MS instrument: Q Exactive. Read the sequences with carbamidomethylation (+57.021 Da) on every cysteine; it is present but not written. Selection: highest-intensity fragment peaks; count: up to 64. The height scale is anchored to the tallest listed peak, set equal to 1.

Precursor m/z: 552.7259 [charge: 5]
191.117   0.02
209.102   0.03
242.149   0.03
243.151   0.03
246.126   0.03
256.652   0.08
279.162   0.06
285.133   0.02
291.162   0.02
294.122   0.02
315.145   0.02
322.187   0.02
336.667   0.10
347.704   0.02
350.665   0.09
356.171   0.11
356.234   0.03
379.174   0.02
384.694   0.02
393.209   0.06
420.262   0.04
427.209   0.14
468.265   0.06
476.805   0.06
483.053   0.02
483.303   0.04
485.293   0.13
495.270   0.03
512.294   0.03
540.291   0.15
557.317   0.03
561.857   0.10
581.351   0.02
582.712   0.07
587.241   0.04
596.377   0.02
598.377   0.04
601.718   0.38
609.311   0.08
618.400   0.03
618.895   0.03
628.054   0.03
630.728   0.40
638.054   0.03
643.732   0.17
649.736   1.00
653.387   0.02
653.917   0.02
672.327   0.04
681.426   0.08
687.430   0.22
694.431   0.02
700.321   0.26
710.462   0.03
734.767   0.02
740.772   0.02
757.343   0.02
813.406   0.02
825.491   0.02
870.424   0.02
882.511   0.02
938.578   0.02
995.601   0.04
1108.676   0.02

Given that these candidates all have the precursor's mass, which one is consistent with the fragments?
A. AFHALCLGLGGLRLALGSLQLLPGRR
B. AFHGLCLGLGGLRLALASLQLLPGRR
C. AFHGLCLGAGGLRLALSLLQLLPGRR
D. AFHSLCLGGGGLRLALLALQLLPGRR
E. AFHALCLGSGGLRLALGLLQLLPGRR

Answer: E (AFHALCLGSGGLRLALGLLQLLPGRR). Matched b and y fragment ions: 17 for A, 8 for B, 7 for C, 7 for D and 23 for E.

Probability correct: 99%
Annotation: 485.293 -> y4+, 243.151 -> y4++, 598.377 -> y5+, 356.234 -> y6++, 420.262 -> y7++, 476.805 -> y8++, 561.857 -> y10++, 618.400 -> y11++, 653.917 -> y12++, 710.462 -> y13++, 582.712 -> y16+++, 601.718 -> y17+++, 630.728 -> y18+++, 649.736 -> y19+++, 687.430 -> y20+++, 740.772 -> y21+++, 356.171 -> b3+, 427.209 -> b4+, 540.291 -> b5+, 700.321 -> b6+, 350.665 -> b6++, 813.406 -> b7+, 870.424 -> b8+, 468.265 -> y4-NH3+, 581.351 -> y5-NH3+, 694.431 -> y6-NH3+, 191.117 -> a2+, 512.294 -> a5+, 672.327 -> a6+, 209.102 -> HA internal, 242.149 -> LQ internal, 285.133 -> FH internal, 322.187 -> HAL internal, 618.895 -> y11++ isotope